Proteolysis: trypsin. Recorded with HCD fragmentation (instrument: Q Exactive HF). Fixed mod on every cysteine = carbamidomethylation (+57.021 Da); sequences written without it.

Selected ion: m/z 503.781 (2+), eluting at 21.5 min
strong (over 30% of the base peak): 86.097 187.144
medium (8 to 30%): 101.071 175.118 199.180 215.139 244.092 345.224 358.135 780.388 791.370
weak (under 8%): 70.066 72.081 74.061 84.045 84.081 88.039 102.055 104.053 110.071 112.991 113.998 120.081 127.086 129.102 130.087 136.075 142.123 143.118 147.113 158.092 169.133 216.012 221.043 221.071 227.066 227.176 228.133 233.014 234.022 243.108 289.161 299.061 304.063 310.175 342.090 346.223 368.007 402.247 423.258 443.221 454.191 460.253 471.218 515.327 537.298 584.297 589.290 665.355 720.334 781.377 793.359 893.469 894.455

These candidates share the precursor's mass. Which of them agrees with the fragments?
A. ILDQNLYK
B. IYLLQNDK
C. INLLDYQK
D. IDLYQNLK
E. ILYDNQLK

A

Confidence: 0.99
Peak labels:
147.113: y1
310.175: y2
423.258: y3
537.298: y4
665.355: y5
780.388: y6
893.469: y7
227.176: b2
584.297: b5
129.102: y1-H2O
130.087: y1-NH3
199.180: a2
358.135: internal DQN
471.218: internal LDQN
84.045: Imm-Q-NH3
84.081: Imm-K-NH3
86.097: Imm-L/I
88.039: Imm-D
101.071: Imm-Q
136.075: Imm-Y